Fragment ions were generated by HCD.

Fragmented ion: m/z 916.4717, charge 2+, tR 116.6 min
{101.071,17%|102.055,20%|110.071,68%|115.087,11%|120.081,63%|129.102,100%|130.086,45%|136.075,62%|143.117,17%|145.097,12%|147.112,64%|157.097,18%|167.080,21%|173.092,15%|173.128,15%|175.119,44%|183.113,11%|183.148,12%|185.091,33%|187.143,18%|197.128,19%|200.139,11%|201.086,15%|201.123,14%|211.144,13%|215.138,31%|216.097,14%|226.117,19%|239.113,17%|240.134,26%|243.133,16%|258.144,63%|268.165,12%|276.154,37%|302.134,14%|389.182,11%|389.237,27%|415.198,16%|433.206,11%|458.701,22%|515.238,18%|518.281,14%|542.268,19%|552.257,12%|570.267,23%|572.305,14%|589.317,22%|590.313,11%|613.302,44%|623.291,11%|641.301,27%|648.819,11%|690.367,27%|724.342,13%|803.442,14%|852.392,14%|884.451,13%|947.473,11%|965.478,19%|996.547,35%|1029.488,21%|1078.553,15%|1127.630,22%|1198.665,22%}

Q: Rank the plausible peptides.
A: PSFTHAM[+15.9949]QLLTAEIEK (0.99)

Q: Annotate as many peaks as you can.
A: 101.071 imm(Q); 102.055 imm(E); 110.071 imm(H); 120.081 imm(F); 129.102 y1-18; 130.086 y1-17; 145.097 internal TA-28; 147.112 y1; 157.097 a2; 167.080 b2-18; 173.092 internal TA; 185.091 b2; 187.143 internal LT-28; 197.128 internal LT-18; 201.086 internal AE; 215.138 internal LT; 239.113 internal TH; 243.133 internal EI; 258.144 y2-18; 276.154 y2; 302.134 internal TAE; 389.182 internal M[+15.9949]QL; 389.237 y3; 415.198 b4-18; 433.206 b4; 458.701 b8^2; 515.238 b9^2; 518.281 y4; 542.268 a5; 552.257 b5-18; 570.267 b5; 589.317 y5; 613.302 b11-18^2; 623.291 b6-18; 641.301 b6; 648.819 b12-18^2; 690.367 y6; 724.342 b7-64; 803.442 y7; 852.392 b8-64; 965.478 b9-64; 1029.488 b9; 1127.630 y10-64; 1198.665 y11-64

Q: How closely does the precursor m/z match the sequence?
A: The computed m/z is 916.4666; the error is therefore +5.6 ppm.

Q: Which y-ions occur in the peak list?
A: y1, y2, y3, y4, y5, y6 and y7.

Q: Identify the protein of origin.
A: KH domain-containing, RNA-binding, signal transduction-associated protein 1 (KHDRBS1, Q07666), residues 116 to 131.

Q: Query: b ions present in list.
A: b2, b4, b5, b6, b8 and b9.